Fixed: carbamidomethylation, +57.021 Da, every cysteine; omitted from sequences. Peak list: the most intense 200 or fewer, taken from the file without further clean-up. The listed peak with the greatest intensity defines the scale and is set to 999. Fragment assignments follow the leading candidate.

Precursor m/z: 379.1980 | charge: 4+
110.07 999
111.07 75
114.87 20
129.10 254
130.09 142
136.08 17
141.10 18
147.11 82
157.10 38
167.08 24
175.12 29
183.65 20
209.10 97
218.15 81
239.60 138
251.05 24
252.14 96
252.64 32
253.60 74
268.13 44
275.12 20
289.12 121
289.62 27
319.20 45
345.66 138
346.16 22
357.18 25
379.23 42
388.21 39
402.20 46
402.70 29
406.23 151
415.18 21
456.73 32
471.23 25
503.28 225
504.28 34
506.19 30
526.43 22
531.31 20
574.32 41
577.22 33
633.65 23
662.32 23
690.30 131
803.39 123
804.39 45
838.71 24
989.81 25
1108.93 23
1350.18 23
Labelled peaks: 147.11 [y1 +K], 218.15 [y2 +A], 319.20 [y3 +T], 406.23 [y4 +S], 503.28 [y5 +P], 252.14 [y5²⁺], 574.32 [y6 +A], 209.10 [b2 +HA], 506.19 [b4 +CH], 253.60 [b4²⁺], 577.22 [b5 +A], 289.12 [b5²⁺], 690.30 [b6 +L], 345.66 [b6²⁺], 803.39 [b7 +L], 402.20 [b7²⁺], 129.10 [y1-H2O], 130.09 [y1-NH3], 388.21 [y4-H2O], 662.32 [a6], 357.18 [internal-APST], 110.07 [imm. H], 111.07 [imm. H+i], 252.64 [y5²⁺+i], 289.62 [b5²⁺+i], 346.16 [b6²⁺+i], 402.70 [b7²⁺+i], 504.28 [y5+i], 804.39 [b7+i]
Proposed peptides:
#1 HACHALLHAPSTAK | 99%
Modified residues: only the fixed ones; Intensity explained: 83%; Observed mass: 1512.763 Da; Residues whose order the peaks leave open: H1-A2, C3-H4

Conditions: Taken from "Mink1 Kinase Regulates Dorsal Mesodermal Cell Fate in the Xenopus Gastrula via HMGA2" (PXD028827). This one is from Xenopus tropicalis. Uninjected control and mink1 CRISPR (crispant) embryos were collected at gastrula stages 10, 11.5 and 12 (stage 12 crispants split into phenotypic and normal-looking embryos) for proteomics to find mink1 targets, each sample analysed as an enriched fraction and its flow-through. Recorded for this sample: material: whole embryo lysate, soluble fraction; genotype: wild type; treatment: uninjected control; time: stage 10. The measurements were made on LTQ Orbitrap Elite.